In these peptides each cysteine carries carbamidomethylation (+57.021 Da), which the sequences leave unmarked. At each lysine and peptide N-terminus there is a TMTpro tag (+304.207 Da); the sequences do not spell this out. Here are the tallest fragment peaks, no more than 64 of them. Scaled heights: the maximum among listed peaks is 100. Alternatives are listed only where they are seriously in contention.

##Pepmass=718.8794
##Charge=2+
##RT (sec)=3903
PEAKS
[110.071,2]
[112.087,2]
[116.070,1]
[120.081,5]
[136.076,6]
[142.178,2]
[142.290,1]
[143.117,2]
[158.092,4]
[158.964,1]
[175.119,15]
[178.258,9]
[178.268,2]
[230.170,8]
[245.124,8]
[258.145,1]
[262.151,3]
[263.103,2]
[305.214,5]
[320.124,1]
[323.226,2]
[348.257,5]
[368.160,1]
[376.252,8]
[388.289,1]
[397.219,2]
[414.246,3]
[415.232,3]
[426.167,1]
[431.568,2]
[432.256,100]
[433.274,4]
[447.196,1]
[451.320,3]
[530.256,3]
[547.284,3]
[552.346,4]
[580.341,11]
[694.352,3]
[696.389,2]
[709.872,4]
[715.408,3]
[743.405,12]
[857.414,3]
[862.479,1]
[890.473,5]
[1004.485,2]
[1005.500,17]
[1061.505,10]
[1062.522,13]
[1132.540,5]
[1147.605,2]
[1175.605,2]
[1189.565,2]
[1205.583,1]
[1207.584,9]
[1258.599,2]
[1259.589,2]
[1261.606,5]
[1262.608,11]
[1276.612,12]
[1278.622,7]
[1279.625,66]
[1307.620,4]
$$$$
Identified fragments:
175.119: y1
262.151: y2
432.256: y4
547.284: y5
694.352: y6
857.414: y7
1004.485: y8
1061.505: y9
376.252: b1
433.274: b2
580.341: b3
743.405: b4
890.473: b5
1005.500: b6
1062.522: b7
1175.605: b8
158.092: y1-NH3
245.124: y2-NH3
414.246: y4-H2O
415.232: y4-NH3
530.256: y5-NH3
348.257: a1
552.346: a3
715.408: a4
862.479: a5
1147.605: a8
709.872: p-H2O 2+
258.145: int(GIS)
263.103: int(FD)
320.124: int(FDG)
368.160: int(GFY)
426.167: int(YFD)
112.087: imm(R-NH3)
120.081: imm(F)
136.076: imm(Y)
305.214: cleaved tag
Assignment: AGFYFDGISR (99%)
Modified residues: only the fixed ones
Calculated mass: 1435.7421 Da
Precursor error: +1.5 ppm
Share of listed intensity explained: 62%
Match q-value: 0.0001
Taxon: Mus musculus
Precursor neutral mass: 1435.744 Da
Stretches of unproven order: none

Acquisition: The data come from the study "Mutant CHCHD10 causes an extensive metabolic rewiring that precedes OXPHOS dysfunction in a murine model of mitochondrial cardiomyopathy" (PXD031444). The sample derives from Mus musculus. Experimental condition: material: heart. The sample was digested using trypsin. Peptides were fragmented with HCD and the spectra were recorded on Orbitrap Fusion Lumos.